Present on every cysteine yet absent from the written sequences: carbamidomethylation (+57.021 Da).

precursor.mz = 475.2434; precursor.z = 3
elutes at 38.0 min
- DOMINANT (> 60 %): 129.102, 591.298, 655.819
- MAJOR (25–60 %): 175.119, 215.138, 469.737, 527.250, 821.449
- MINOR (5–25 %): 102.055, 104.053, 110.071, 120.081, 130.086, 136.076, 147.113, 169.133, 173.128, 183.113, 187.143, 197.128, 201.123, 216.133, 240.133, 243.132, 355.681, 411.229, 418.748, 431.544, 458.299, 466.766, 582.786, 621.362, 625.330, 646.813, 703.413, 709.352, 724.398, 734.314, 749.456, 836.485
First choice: LEKDLDRYSER - near certain
PTMs: none
Chemical formula: C60H98N18O22
Calculated mass: 1422.7103 Da
Precursor error: -1.4 ppm
Protein: Lysophosphatidylcholine acyltransferase 1 (LPCAT1, Q8NF37)
Position in protein: 348-358
Organism: Homo sapiens
Stretches of unproven order: L5-D6, R7-E10
Ion assignments:
| m/z | ion |
|---|---|
| 102.055 | imm. E |
| 136.076 | imm. Y |
| 175.119 | y1 |
| 215.138 | a2 |
| 243.132 | b2 |
| 355.681 | y5^2 |
| 469.737 | y7^2 |
| 527.250 | y8^2 |
| 582.786 | y9-NH3^2 |
| 591.298 | y9^2 |
| 646.813 | y10-H2O^2 |
| 655.819 | y10^2 |

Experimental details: Organism: Homo sapiens. Sample details: material: lung tissue; clinical group: lung adenocarcinoma tumor; method: nanoLC-MS/MS, Q Exactive Plus, data-dependent, label-free. The digest was prepared with trypsin. Fragmentation was done with HCD.